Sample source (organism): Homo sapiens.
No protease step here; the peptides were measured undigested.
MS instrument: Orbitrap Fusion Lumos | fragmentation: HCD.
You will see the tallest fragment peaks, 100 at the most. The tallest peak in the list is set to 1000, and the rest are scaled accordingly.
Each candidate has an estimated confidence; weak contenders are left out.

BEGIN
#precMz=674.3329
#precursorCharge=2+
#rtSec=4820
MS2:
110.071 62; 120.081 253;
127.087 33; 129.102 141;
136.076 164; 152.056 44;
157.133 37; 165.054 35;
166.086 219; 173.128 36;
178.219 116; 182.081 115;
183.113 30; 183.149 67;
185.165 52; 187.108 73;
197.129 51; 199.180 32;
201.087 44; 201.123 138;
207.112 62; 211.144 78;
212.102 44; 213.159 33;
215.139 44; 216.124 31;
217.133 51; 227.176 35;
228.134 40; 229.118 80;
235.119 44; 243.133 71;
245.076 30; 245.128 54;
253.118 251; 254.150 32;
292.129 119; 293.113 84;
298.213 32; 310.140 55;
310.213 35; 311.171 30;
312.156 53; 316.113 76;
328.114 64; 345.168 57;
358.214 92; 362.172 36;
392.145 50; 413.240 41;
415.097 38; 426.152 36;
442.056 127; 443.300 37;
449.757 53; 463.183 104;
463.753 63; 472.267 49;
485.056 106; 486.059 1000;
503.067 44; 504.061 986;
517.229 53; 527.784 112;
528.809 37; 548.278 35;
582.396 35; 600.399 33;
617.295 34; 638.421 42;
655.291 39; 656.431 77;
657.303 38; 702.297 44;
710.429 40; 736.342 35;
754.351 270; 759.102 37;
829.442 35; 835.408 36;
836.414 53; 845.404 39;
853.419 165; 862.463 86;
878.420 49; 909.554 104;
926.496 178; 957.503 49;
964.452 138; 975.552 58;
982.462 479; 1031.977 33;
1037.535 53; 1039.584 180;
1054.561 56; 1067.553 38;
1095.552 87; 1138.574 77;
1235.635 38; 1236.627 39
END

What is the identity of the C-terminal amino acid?
Phenylalanine [F].

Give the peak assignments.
{"y1": 166.086, "y2": 253.118, "b2": 235.119, "b6": 754.351, "b7": 853.419, "b8": 982.462, "b9": 1095.552, "b9^2": 548.278, "b3-H2O": 345.168, "b6-H2O": 736.342, "b7-H2O": 835.408, "b8-H2O": 964.452, "a9": 1067.553, "internal PQYEV": 617.295, "immonium H": 110.071, "immonium F": 120.081, "immonium Y": 136.076}

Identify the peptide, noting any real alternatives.
HPQYEVVEISF
Posterior probability: 99%
Next best: n/a
Apparently also in the isolation window: LPFLKPDDIQY [z=2] - y1 182.081, b2 211.144, y2 310.140, b3 358.214, y7 878.420, b8 926.496, b9 1039.584, y9 1138.574, y10 1235.635